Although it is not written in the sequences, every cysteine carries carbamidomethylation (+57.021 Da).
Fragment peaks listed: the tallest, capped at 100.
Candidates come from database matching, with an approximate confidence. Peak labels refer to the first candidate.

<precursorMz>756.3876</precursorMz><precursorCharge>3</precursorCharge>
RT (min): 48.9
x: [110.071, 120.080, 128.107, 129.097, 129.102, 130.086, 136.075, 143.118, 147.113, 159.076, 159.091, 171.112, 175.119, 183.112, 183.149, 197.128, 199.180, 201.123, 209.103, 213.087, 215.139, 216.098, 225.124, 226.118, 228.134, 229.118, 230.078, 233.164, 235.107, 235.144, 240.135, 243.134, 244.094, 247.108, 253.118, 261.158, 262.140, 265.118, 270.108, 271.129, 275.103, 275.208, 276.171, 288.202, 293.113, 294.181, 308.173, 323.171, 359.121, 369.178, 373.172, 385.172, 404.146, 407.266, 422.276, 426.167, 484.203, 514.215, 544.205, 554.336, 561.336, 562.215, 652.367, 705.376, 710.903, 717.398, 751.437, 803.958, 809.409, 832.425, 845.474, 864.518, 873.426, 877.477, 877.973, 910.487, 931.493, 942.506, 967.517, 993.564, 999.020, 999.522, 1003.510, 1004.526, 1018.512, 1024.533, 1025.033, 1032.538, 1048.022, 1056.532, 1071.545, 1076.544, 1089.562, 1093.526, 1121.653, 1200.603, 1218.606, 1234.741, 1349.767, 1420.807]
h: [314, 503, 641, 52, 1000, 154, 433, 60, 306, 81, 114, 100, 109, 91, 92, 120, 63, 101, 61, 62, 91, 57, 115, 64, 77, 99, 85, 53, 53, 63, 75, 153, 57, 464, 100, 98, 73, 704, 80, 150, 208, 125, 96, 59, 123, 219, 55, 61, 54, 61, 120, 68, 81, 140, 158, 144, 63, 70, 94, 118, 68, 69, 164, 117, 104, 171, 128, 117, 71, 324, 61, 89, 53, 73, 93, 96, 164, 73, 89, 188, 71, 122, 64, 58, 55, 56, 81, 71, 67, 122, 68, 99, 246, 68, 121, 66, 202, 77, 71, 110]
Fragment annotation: 147.11 -> y1, 275.21 -> y2, 422.28 -> y3, 652.37 -> y5, 751.44 -> y6, 864.52 -> y7, 993.56 -> y8, 1121.65 -> y9, 561.34 -> y9²⁺, 1234.74 -> y10, 1349.77 -> y11, 1420.81 -> y12, 710.90 -> y12²⁺, 803.96 -> y14²⁺, 877.48 -> y15²⁺, 999.02 -> y17²⁺, 1056.53 -> y18²⁺, 271.13 -> b2, 385.17 -> b3, 514.22 -> b4, 129.10 -> y1-H2O, 130.09 -> y1-NH3, 845.47 -> y15-CH4SO²⁺, 1024.53 -> y18-CH4SO²⁺, 1048.02 -> y18-NH3²⁺, 253.12 -> b2-H2O, 128.11 -> a1, 243.13 -> a2, 359.12 -> internal-DNE, 373.17 -> internal-SVAD, 120.08 -> F immonium, 877.97 -> y15²⁺ 13C, 999.52 -> y17²⁺ 13C, 1025.03 -> y18-CH4SO²⁺ 13C
Candidates:
- [Acetyl]-LDNEM[Oxidation]SVADLKELVTEFKK (probable)
Modified residues: acetylation on the N-terminus and oxidation on M5
Calculated monoisotopic mass: 2266.1403 Da
Mass error: +0.3 ppm
Share of listed intensity explained: 41%
Cleavages seen: 16 of 18
Stretches of unproven order: S6-V7, T15-E16

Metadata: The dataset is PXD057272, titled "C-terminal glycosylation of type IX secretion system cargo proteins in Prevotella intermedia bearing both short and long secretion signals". Material from Prevotella intermedia ATCC 25611 = DSM 20706 was analysed. Enzyme: trypsin. MS used: Orbitrap Fusion Lumos.